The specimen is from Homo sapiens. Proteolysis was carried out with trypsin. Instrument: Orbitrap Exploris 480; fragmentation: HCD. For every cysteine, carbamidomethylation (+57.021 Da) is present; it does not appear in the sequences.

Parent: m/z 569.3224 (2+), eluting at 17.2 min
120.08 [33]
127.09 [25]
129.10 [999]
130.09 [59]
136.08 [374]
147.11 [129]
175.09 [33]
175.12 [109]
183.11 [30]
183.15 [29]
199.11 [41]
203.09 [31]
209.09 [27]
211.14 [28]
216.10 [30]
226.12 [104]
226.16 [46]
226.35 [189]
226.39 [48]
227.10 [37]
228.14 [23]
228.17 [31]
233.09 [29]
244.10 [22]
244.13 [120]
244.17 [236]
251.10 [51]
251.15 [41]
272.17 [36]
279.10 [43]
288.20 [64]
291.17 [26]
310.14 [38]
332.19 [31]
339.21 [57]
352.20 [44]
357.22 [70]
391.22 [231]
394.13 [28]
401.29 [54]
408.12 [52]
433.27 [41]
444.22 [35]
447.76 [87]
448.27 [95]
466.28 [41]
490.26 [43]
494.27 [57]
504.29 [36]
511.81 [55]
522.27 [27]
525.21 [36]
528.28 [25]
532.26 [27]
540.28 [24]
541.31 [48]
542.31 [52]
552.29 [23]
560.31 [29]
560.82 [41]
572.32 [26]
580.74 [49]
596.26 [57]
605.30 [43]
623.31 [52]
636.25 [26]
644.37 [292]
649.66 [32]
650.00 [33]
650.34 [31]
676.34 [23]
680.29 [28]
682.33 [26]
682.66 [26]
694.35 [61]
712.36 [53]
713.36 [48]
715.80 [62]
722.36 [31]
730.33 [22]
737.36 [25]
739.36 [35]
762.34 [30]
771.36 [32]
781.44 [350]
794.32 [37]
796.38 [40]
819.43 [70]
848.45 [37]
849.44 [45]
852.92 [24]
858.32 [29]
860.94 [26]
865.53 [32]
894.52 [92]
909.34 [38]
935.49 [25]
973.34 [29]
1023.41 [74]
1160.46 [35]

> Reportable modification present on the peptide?
No, none to report.

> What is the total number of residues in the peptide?
The peptide is 10 residues long.

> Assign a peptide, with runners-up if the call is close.
DKIHGADIIR
ID confidence: 99%
Not ruled out: none found

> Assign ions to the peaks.
y(1) at 175.12, b(2)-H2O at 226.12, b(2)-NH3 at 227.10, internal-GAD at 244.10, b(2) at 244.13, y(2) at 288.20, b(3)-H2O at 339.21, b(3) at 357.22, y(7)²⁺ at 391.22, y(3) at 401.29, y(8)²⁺ at 447.76, a(4) at 466.28, b(4) at 494.27, y(9)²⁺ at 511.81, precursor-H2O²⁺ at 560.31, precursor-NH3²⁺ at 560.82, b(6)-NH3 at 605.30, y(6) at 644.37, b(7) at 737.36, y(7) at 781.44, y(8) at 894.52

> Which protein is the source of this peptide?
Synaptotagmin-like protein 2 (SYTL2, Q9HCH5), residues 64 to 73.

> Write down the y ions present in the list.
y1, y2, y3, y6, y7, y8 and y9.

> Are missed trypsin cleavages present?
The peptide has 1, after K2.